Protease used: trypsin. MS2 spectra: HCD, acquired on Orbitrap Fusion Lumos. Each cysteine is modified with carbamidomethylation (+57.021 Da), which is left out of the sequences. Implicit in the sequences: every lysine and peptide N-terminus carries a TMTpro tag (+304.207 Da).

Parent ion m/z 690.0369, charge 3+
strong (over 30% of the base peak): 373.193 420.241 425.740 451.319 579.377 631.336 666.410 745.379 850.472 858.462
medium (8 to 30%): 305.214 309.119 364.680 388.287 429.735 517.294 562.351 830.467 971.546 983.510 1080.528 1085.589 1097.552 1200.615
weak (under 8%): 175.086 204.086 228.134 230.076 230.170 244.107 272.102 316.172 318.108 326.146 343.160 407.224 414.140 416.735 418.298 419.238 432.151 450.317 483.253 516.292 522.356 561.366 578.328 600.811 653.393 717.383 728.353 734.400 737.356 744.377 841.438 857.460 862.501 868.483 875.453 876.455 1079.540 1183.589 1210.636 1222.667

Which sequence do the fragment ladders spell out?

A neutral mass of 2067.089 Da follows from the precursor at m/z 690.0369 with charge 3+.

y series, read from the C-terminus, beginning at water plus a proton (19.018):
y1 451.319: +432.301 = K(+304.21)
y2 579.377: +128.058 = Q
y3 666.410: +87.033 = S
y(n) 868.483: +202.073 = a gap that could be A + M, or D + S
y(n) 983.510: +115.027 = D
y(n) 1097.552: +114.042 = N
y(n) 1210.636: +113.084 = L/I
End of the y ladder to MH+: 857.46 = a stretch of undetermined residues

Beginning at a proton (1.007), read the b ions from the N-terminus:
b1 420.241: +419.234 = D with the terminal +304.21
b2 517.294: +97.053 = P
b3 631.336: +114.042 = N
b4 745.379: +114.043 = N
b5 858.462: +113.083 = L/I
b6 971.546: +113.084 = L/I
b7 1085.589: +114.043 = N
b8 1200.615: +115.026 = D

Partial sequence: DPNNLLND<gap 202.073>SQK. Each L may be isoleucine.

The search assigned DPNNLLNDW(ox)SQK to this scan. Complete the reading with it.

202.073 Da is W(ox), whose residues add up to 202.074.
The whole peptide comes to 2067.088 Da, against 2067.089 measured.

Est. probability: 90%
What each peak is: 228.134 (int. NL); 230.076 (int. ND); 305.214 (whole tag); 318.108 (int. DW(ox)); 326.146 (int. PNN); 343.160 (int. LND); 420.241 (b1); 425.740 (y4-H2O++); 432.151 (int. NDW(ox)); 451.319 (y1); 483.253 (y5-H2O++); 517.294 (b2); 561.366 (y2-H2O); 562.351 (y2-NH3); 579.377 (y2); 631.336 (b3); 666.410 (y3); 717.383 (a4); 728.353 (b4-NH3); 745.379 (b4); 830.467 (a5); 841.438 (b5-NH3); 850.472 (y4-H2O); 858.462 (b5); 868.483 (y4); 971.546 (b6); 983.510 (y5); 1079.540 (y6-H2O); 1080.528 (y6-NH3); 1085.589 (b7); 1097.552 (y6); 1183.589 (b8-NH3); 1200.615 (b8); 1210.636 (y7)